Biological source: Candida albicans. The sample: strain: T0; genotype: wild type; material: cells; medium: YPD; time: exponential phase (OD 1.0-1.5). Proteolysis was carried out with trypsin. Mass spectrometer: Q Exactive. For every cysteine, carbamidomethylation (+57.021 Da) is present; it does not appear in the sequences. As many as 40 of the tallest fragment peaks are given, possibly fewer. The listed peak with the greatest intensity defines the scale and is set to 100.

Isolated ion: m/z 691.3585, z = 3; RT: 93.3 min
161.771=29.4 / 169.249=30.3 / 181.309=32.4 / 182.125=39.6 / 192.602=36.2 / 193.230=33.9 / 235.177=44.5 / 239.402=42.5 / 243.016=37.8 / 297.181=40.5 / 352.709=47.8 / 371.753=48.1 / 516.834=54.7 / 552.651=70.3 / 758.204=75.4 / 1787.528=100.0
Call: unassigned